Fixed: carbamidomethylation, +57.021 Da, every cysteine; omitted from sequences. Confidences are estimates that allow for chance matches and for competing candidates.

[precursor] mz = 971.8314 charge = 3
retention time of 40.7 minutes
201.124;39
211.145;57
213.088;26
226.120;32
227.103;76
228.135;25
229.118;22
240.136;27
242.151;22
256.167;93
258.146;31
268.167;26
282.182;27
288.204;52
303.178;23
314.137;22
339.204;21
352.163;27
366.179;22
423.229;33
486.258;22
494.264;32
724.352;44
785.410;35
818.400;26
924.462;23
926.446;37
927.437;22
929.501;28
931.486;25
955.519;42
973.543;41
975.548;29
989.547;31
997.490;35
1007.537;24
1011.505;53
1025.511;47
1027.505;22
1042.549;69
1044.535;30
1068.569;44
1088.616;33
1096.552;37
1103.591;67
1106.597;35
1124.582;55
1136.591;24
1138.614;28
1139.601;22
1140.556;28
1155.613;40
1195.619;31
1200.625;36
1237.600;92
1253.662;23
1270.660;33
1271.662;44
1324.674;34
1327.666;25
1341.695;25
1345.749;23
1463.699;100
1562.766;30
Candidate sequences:
* AALAGGTTMIIDHVVPEPESSLTEAFEK	good
PTMs: none; Calculated mass: 2912.4477 Da; Mass error: +8.4 ppm; Intensity explained: 27%; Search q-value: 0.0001; Source protein: Dihydropyrimidinase like 3 (DPYSL3, H0VBB2); Species: Cavia porcellus; Observed mass: 2912.472 Da
Fragment annotation:
201.124;39 <unassigned>
211.145;57 <unassigned>
213.088;26 <unassigned>
226.120;32 <unassigned>
227.103;76 <unassigned>
228.135;25 <unassigned>
229.118;22 <unassigned>
240.136;27 <unassigned>
242.151;22 <internal-LAG>
256.167;93 <b3>
258.146;31 <y2-H2O>
268.167;26 <unassigned>
282.182;27 <unassigned>
288.204;52 <unassigned>
303.178;23 <unassigned>
314.137;22 <internal-PES>
339.204;21 <unassigned>
352.163;27 <internal-DHV>
366.179;22 <internal-IDH>
423.229;33 <y3>
486.258;22 <unassigned>
494.264;32 <y4>
724.352;44 <y6>
785.410;35 <unassigned>
818.400;26 <unassigned>
924.462;23 <unassigned>
926.446;37 <unassigned>
927.437;22 <unassigned>
929.501;28 <unassigned>
931.486;25 <unassigned>
955.519;42 <unassigned>
973.543;41 <unassigned>
975.548;29 <unassigned>
989.547;31 <unassigned>
997.490;35 <unassigned>
1007.537;24 <unassigned>
1011.505;53 <y9>
1025.511;47 <unassigned>
1027.505;22 <unassigned>
1042.549;69 <unassigned>
1044.535;30 <unassigned>
1068.569;44 <unassigned>
1088.616;33 <unassigned>
1096.552;37 <unassigned>
1103.591;67 <unassigned>
1106.597;35 <unassigned>
1124.582;55 <unassigned>
1136.591;24 <unassigned>
1138.614;28 <unassigned>
1139.601;22 <unassigned>
1140.556;28 <y10>
1155.613;40 <unassigned>
1195.619;31 <unassigned>
1200.625;36 <unassigned>
1237.600;92 <y11>
1253.662;23 <unassigned>
1270.660;33 <unassigned>
1271.662;44 <unassigned>
1324.674;34 <unassigned>
1327.666;25 <unassigned>
1341.695;25 <unassigned>
1345.749;23 <unassigned>
1463.699;100 <y13>
1562.766;30 <y14>

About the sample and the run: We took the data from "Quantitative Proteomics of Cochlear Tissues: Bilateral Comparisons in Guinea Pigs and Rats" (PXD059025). Organisms in this study: Rattus norvegicus and Cavia porcellus. Recorded for this sample: run type: fraction series; material: cochlea (whole tissue); health: healthy; extract: SDS-PAGE in-gel trypsin digest; fraction: gel slice 4. The proteins were cleaved with trypsin. Acquired on Q Exactive with HCD.